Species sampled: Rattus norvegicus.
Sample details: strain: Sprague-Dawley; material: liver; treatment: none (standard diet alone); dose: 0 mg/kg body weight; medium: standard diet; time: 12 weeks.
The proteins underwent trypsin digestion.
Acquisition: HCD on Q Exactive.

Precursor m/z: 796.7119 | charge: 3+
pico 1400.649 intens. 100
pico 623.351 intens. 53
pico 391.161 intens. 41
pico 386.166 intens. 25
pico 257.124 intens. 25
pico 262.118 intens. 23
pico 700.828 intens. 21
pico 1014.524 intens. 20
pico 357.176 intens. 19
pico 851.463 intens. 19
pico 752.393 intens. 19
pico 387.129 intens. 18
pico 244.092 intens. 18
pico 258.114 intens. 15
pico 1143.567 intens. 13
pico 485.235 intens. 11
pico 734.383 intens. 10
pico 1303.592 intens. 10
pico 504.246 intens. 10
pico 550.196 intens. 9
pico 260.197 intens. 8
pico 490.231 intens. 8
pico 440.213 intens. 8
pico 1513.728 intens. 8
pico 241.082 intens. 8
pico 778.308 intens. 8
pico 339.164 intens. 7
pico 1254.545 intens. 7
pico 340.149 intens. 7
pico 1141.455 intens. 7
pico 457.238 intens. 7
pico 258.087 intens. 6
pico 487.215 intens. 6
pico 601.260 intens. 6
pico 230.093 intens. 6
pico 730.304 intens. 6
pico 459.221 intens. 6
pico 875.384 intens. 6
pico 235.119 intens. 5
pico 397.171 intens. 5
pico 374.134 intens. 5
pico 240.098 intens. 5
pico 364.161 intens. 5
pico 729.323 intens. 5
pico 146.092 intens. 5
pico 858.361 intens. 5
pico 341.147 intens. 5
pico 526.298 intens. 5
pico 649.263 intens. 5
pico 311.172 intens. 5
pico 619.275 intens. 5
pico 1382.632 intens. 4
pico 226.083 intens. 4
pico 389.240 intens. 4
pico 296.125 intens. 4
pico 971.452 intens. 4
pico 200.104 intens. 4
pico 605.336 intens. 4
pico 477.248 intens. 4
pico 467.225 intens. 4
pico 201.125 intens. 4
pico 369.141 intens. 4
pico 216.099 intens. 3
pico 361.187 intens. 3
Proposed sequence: GAQEVFNELPC(+57.02)EYVEPHELK (prob. 99%)
Formula: C106H158N26O35S
Monoisotopic mass: 2387.1104 Da
Intensity explained: 80%
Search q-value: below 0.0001
Protein's organism: Rattus norvegicus
Observed mass: 2387.114 Da
Order not shown by the fragments: G1-Q3, F6-E8, L19-K20
Peak assignments: 200.104 internal AQ; 216.099 internal NE-CO; 226.083 internal NE-H2O; 235.119 internal PH; 240.098 b3-NH3; 244.092 internal NE; 257.124 b3; 260.197 y2; 262.118 internal FN; 339.164 internal QEV-H2O; 357.176 internal QEV; 361.187 internal VFN; 364.161 internal EPH; 369.141 b4-NH3; 386.166 b4; 389.240 y3; 391.161 internal FNE; 457.238 a5; 467.225 b5-H2O; 477.248 internal PHEL; 485.235 b5; 490.231 internal EVFN; 504.246 internal QEVF; 526.298 y4; 550.196 internal PC(+57.02)EY; 605.336 y5-H2O; 623.351 y5; 649.263 internal PC(+57.02)EYV; 700.828 y11++; 729.323 b7-NH3; 734.383 y6-H2O; 752.393 y6; 778.308 internal PC(+57.02)EYVE; 851.463 y7; 858.361 b8-NH3; 875.384 b8; 971.452 b9-NH3; 1014.524 y8; 1143.567 y9; 1303.592 y10; 1382.632 y11-H2O; 1400.649 y11; 1513.728 y12